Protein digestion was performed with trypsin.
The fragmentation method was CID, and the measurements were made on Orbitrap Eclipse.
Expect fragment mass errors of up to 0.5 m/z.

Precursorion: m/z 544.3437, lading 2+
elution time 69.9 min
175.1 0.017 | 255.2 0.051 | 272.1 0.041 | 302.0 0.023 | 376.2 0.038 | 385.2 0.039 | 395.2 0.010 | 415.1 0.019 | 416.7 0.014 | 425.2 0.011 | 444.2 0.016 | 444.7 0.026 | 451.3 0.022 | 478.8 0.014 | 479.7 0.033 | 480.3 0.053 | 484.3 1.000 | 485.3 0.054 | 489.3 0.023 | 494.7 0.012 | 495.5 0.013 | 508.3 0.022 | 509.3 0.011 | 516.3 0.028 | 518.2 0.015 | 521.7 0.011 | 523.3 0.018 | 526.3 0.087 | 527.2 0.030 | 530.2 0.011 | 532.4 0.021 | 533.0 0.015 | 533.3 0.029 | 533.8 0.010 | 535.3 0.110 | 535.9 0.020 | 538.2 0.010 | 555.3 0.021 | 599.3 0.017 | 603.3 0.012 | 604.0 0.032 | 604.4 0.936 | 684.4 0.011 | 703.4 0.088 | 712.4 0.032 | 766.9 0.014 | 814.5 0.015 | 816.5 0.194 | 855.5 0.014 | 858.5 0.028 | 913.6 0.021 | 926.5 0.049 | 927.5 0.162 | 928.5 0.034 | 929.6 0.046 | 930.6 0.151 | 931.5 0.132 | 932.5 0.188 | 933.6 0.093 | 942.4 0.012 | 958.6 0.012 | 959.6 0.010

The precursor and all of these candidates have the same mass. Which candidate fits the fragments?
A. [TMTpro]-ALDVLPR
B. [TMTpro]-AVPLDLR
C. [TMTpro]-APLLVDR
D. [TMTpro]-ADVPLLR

The answer is A. b and y ions with a match: 12 for A, 5 for B, 4 for C and 4 for D.

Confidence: 99%
Assigned peaks: 272.1 (y2), 385.2 (y3), 484.3 (y4), 712.4 (y6), 376.2 (b1), 489.3 (b2), 604.4 (b3), 703.4 (b4), 816.5 (b5), 913.6 (b6), 255.2 (y2-NH3), 535.3 (precursor-H2O^2+), 485.3 (y4 iso1)